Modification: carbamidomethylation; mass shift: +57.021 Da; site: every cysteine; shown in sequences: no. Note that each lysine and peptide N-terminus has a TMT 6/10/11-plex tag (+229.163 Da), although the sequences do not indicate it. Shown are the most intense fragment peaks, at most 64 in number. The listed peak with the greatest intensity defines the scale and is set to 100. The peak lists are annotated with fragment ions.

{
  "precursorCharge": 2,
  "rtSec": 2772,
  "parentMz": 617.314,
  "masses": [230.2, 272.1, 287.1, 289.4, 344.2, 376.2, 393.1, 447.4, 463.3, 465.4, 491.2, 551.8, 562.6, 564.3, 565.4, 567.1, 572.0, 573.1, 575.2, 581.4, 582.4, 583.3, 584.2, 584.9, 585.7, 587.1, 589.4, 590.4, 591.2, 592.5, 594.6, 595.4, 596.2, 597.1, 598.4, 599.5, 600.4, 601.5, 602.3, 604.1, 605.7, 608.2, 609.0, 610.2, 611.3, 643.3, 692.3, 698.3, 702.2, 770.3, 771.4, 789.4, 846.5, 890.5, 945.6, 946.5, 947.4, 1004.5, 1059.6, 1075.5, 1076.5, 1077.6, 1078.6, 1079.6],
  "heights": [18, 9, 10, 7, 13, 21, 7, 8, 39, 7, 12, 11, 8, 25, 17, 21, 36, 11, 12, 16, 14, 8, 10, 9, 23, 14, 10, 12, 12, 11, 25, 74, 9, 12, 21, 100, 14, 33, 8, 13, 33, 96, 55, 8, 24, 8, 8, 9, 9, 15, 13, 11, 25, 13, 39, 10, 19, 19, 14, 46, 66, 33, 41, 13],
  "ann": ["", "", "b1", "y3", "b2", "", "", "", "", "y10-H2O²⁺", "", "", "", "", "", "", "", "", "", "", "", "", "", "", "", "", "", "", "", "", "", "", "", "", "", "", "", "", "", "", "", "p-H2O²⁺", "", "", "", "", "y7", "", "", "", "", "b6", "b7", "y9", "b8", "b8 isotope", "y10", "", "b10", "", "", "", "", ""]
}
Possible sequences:
- GGPTCSGVGGR - secure, 99%
Chemical formula: C46[13C]4H85N16[15N]O17S
Theoretical neutral mass: 1232.6135 Da
Share of listed intensity explained: 20%
Bonds covered: 7 of 10
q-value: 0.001
Species: Homo sapiens
Neutral mass: 1232.613 Da
Order not fixed by the main ion series: P3-T4, C5-S6

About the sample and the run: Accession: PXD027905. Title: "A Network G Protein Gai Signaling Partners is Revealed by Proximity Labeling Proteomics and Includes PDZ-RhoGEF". The origin of the sample is Homo sapiens. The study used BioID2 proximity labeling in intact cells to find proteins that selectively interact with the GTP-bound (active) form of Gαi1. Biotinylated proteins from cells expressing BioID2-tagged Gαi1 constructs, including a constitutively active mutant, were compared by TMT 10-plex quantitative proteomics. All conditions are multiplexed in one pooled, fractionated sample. Digestion: trypsin. Instrument: Orbitrap Fusion; fragmentation: CID. Expect fragment mass errors of up to 0.5 m/z.